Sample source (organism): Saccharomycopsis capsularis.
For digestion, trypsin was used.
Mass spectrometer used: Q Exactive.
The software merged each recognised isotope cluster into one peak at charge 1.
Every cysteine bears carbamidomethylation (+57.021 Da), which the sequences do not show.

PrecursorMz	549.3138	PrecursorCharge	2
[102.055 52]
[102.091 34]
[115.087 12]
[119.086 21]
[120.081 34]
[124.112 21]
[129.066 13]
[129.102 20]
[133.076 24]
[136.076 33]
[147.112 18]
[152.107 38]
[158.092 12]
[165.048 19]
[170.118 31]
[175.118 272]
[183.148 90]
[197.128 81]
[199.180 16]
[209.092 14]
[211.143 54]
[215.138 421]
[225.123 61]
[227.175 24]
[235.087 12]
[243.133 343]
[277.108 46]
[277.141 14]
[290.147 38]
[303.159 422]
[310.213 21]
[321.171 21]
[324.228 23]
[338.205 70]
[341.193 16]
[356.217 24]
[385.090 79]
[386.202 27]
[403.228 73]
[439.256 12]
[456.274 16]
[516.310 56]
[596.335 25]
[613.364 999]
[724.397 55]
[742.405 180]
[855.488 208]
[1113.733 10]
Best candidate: ELLEPILDR 99%
Modifications: none; Chemical formula: C49H84N12O16; Precursor error: +0.2 ppm; Cleavages seen: 7 of 8
Peaks accounted for: a1 (102.06); y1-NH3 (158.09); y1 (175.12); int(PI-CO) (183.15); int(LL-CO) (199.18); int(PI) (211.14); a2 (215.14); b2-H2O (225.12); int(LL) (227.18); b2 (243.13); y2 (290.15); int(PIL) (324.23); b3-H2O (338.21); b3 (356.22); y3-NH3 (386.20); y3 (403.23); int(PILD) (439.26); y4 (516.31); y5-NH3 (596.34); y5 (613.36); y6-H2O (724.40); y6 (742.41); y7 (855.49)